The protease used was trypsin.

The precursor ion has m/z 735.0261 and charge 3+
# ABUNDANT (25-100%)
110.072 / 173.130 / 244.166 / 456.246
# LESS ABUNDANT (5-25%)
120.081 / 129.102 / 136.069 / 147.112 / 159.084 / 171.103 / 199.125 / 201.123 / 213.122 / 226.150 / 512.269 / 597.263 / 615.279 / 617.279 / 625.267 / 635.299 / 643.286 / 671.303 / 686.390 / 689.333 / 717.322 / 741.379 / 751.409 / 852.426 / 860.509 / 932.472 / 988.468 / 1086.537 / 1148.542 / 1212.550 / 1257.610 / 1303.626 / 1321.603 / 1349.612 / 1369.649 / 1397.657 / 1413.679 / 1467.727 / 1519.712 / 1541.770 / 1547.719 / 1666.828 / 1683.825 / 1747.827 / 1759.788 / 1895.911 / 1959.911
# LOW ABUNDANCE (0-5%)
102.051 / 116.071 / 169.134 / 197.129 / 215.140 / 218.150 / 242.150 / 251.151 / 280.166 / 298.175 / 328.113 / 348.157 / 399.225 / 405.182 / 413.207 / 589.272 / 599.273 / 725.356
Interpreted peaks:
imm. H	110.072
y1-H2O	129.102
y1	147.112
a2	173.130
b2	201.123
y2	244.166
int(DPD)	328.113
b3	348.157
int(LGLD)	399.225
b4	405.182
y4	456.246
y7	741.379
b11-CH4SO	1148.542
b11	1212.550
a12	1321.603
b12	1349.612
b14	1519.712
y14	1541.770
b16-CH4SO	1683.825
b16	1747.827
b18-CH4SO	1895.911
b18	1959.911
Best match: SIM[Oxidation]GWAHDIANHLGLDPDPK
Confidence: 0.99
PTMs: oxidation on M3 | Formula: C97H147N27O30S | Monoisotopic mass: 2202.0528 Da | Share of listed intensity explained: 50% | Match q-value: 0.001 | Precursor neutral mass: 2202.056 Da